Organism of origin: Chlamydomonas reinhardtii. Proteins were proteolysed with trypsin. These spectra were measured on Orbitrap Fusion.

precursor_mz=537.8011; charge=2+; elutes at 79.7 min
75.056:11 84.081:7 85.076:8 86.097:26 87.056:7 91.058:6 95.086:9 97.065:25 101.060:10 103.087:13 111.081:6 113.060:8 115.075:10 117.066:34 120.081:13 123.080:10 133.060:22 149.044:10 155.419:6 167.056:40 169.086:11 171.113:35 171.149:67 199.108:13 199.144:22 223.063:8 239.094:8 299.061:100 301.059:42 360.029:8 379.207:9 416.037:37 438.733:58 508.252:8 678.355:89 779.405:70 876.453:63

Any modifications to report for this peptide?
None to report.

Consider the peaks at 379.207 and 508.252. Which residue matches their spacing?
Peak-to-peak difference 129.045; matches glutamate (E), residue mass 129.043.

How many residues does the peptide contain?
Peptide length = 10 residues.

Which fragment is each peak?
y3+ 379.207, y4+ 508.252, y6+ 678.355, y7+ 779.405, y8+ 876.453, y8++ 438.733, b2+ 199.144, a2+ 171.149, int GL 171.113, int PT 199.108, immonium L/I 86.097, immonium F 120.081

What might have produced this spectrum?
VVPTGLEFGR
Reliability: 0.99
Alternatives: none close

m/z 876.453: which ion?
The signal at m/z 876.453 corresponds to y8+, namely the last 8 residues (PTGLEFGR), charge 1+.

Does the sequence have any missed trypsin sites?
No site was missed.

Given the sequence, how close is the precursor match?
m/z calculated: 537.8007. Resulting error: +0.7 ppm.

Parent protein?
SAM-dependent MTase RsmB/NOP-type domain-containing protein (CHLRE_06g273413v5, A0A2K3DNJ8), residues 571 to 580.